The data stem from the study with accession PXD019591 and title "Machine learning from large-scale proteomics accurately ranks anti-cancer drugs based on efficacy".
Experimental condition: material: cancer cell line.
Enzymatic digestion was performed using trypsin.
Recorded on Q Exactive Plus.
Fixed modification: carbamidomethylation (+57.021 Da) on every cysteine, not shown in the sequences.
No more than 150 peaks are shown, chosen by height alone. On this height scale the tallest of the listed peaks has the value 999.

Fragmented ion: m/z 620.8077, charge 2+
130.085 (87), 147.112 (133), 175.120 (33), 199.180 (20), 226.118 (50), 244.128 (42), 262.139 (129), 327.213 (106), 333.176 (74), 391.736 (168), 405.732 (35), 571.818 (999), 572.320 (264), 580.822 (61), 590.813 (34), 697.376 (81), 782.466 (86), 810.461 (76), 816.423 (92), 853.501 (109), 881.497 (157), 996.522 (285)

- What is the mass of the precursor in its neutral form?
  1239.601 Da. Working: subtract the proton mass 1.00728 from the m/z, then multiply by 2.

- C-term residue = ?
  Lysine (K)

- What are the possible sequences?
  LGRPGFS(ph)IADK
Probability correct: 99%
Alternatives: n/a

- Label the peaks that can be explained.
    147.112 y1
  262.139 y2
  333.176 y3
  327.213 b3
  130.085 y1-NH3
  244.128 y2-H2O
  816.423 y8-H3PO4
  697.376 b7-H3PO4
  810.461 b8-H3PO4
  405.732 b8-H3PO4++
  881.497 b9-H3PO4
  996.522 b10-H3PO4
  571.818 precursor-H3PO4++
  572.320 precursor-H3PO4++ isotope

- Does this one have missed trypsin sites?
  Count: 0.

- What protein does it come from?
  Large ribosomal subunit protein uL5 (RPL11, P62913), residues 134 to 144.

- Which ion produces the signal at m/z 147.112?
  The peak at m/z 147.112 belongs to y1, i.e. the last residue (K), charge 1+.

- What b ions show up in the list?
  b3.